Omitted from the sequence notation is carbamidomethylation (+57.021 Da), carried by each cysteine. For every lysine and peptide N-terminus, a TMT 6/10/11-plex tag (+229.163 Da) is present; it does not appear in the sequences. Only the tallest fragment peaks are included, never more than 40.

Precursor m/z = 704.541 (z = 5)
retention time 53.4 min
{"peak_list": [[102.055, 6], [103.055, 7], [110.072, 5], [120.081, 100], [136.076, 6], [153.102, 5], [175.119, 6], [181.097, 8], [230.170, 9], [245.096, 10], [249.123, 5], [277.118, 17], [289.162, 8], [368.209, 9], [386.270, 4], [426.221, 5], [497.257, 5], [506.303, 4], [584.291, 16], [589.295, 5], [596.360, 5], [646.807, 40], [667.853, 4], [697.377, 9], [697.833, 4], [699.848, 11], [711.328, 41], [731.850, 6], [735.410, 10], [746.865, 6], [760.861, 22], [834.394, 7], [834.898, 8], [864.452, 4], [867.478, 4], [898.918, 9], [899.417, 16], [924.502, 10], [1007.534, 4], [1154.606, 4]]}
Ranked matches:
1. RHPDEPSEDEVFELFPM(ox)FM(ox)GGLLSAHNR, probability 99%
Modifications: oxidation on M17 and oxidation on M19 | Matched intensity: 90% | Bonds covered: 18 of 27 | From protein: NLR family member X1 (Nlrx1, Q3TL44) | Protein positions: 609-636 | Neutral mass: 3517.669 Da | Residues whose order the peaks leave open: H2-D4, P6-E8, L14-F15, P16-M19, G21-L22
Fragment ions: 102.06 (Imm-E); 110.07 (Imm-H); 120.08 (Imm-F); 175.12 (y1); 230.17 (cleaved tag); 245.10 (internal PM(ox)); 249.12 (internal FE-CO); 277.12 (internal FE); 289.16 (y2); 368.21 (b4(2+)); 386.27 (b1); 426.22 (y3); 497.26 (y4); 506.30 (b2-NH3); 584.29 (y5); 589.30 (b8(2+)); 646.81 (b9(2+)); 697.38 (y6); 699.85 (y13-CH4SO(2+)); 711.33 (b10(2+)); 731.85 (y13(2+)); 735.41 (b4); 760.86 (b11(2+)); 834.39 (b12(2+)); 834.90 (b12(2+)+i); 864.45 (b5); 867.48 (y8); 898.92 (b13(2+)); 899.42 (b13(2+)+i); 924.50 (y9); 1007.53 (y10-CH4SO); 1154.61 (y11-CH4SO)

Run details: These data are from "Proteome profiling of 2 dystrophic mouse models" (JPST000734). Taxonomy: Mus musculus. Sample conditions: strain: C57BL/6 background; material: tibialis anterior muscle; health: mixed: healthy and Duchenne muscular dystrophy models; multiplexed genotypes: wild type, mdx, mdx52 (3 mice each); fraction: IEF fraction 69. Cleavage enzyme: trypsin. Tandem mass spectra were obtained on Q Exactive by means of HCD fragmentation.